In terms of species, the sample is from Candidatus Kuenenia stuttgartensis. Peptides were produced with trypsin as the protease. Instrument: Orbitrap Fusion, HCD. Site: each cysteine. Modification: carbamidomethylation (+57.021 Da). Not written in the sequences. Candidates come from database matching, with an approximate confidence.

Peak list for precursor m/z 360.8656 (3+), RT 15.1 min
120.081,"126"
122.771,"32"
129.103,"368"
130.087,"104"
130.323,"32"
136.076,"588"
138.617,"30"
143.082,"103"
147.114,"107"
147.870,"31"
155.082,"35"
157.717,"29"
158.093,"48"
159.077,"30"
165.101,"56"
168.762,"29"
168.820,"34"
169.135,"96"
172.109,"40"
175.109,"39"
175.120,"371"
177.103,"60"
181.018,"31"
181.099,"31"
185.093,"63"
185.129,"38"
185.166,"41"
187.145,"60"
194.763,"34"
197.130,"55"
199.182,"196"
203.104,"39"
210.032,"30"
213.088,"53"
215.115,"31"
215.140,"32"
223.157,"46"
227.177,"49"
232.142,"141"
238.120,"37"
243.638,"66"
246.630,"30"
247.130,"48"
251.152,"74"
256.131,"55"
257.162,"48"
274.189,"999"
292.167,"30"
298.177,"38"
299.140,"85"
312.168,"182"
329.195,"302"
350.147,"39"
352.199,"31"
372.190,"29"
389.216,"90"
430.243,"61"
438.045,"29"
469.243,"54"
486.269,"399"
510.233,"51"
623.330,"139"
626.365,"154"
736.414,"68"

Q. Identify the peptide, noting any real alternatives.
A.
  AATTLHPDVR, probability 0.99

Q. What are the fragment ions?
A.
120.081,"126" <none>
122.771,"32" <none>
129.103,"368" <none>
130.087,"104" <none>
130.323,"32" <none>
136.076,"588" <none>
138.617,"30" <none>
143.082,"103" <b2>
147.114,"107" <none>
147.870,"31" <none>
155.082,"35" <none>
157.717,"29" <none>
158.093,"48" <y1-NH3>
159.077,"30" <none>
165.101,"56" <none>
168.762,"29" <none>
168.820,"34" <none>
169.135,"96" <none>
172.109,"40" <none>
175.109,"39" <none>
175.120,"371" <y1>
177.103,"60" <none>
181.018,"31" <none>
181.099,"31" <none>
185.093,"63" <none>
185.129,"38" <none>
185.166,"41" <none>
187.145,"60" <none>
194.763,"34" <none>
197.130,"55" <none>
199.182,"196" <none>
203.104,"39" <none>
210.032,"30" <none>
213.088,"53" <none>
215.115,"31" <none>
215.140,"32" <none>
223.157,"46" <none>
227.177,"49" <none>
232.142,"141" <none>
238.120,"37" <none>
243.638,"66" <y4++>
246.630,"30" <none>
247.130,"48" <none>
251.152,"74" <none>
256.131,"55" <none>
257.162,"48" <y2-NH3>
274.189,"999" <y2>
292.167,"30" <none>
298.177,"38" <none>
299.140,"85" <none>
312.168,"182" <y5++>
329.195,"302" <none>
350.147,"39" <int. HPD>
352.199,"31" <int. TLH>
372.190,"29" <y3-NH3>
389.216,"90" <y3>
430.243,"61" <none>
438.045,"29" <none>
469.243,"54" <y4-NH3>
486.269,"399" <y4>
510.233,"51" <none>
623.330,"139" <y5>
626.365,"154" <none>
736.414,"68" <y6>